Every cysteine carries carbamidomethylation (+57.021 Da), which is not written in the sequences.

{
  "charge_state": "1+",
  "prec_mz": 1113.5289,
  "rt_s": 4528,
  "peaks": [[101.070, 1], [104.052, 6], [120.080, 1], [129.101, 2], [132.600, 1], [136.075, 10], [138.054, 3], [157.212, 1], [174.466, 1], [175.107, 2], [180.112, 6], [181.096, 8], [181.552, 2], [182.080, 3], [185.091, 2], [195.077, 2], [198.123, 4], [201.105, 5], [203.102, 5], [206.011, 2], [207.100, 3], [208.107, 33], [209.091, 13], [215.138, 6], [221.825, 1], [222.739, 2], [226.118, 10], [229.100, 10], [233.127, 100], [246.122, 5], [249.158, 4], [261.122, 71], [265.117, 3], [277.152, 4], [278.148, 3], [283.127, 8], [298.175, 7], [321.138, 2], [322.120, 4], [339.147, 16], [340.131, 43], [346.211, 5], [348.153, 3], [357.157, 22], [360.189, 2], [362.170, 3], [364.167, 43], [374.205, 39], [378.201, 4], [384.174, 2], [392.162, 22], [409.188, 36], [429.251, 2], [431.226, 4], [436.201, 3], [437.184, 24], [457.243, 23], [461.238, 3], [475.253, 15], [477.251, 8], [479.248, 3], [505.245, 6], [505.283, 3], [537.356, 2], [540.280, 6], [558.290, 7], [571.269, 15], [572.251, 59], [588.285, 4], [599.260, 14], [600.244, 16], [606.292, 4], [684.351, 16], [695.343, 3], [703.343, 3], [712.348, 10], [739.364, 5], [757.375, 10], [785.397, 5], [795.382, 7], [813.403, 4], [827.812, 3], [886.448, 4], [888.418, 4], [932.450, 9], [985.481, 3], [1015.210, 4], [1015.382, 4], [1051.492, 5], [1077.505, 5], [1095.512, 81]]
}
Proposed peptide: QPMPYLTTY
Probability correct: 99%
Molecular formula: C52H76N10O15S; Calculated mass: 1112.5212 Da; Mass error: +0.4 ppm; Order not fixed by the main ion series: Q1-P2, P4-L6
Ions assigned: 101.070 (a1) | 104.052 (imm(M)) | 136.075 (imm(Y)) | 182.080 (y1) | 198.123 (a2) | 226.118 (b2) | 265.117 (y2-18) | 283.127 (y2) | 357.157 (b3) | 360.189 (internal YLT-18) | 374.205 (internal PYL) | 378.201 (internal YLT) | 384.174 (y3) | 392.162 (internal MPY) | 436.201 (b4-18) | 437.184 (b4-17) | 475.253 (internal PYLT) | 479.248 (y4-18) | 505.245 (internal MPYL) | 599.260 (b5-18) | 600.244 (b5-17) | 703.343 (internal PMPYLT) | 712.348 (b6-18) | 739.364 (y6-18) | 757.375 (y6) | 888.418 (y7) | 932.450 (b8) | 1095.512 (parent-18)

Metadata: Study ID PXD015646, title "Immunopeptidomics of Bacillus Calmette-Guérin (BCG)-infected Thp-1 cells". Sample conditions: organism: Homo sapiens infected with Mycobacterium bovis BCG; strain: THP-1; material: macrophage-like cells (PMA-differentiated); treatment: infection with BCG-GFP; extract: HLA class I-bound peptides (W6/32 immunoprecipitation); fraction: pooled odd HPLC fractions. The peptides were analyzed without enzymatic digestion. Instrument: Orbitrap Fusion Lumos.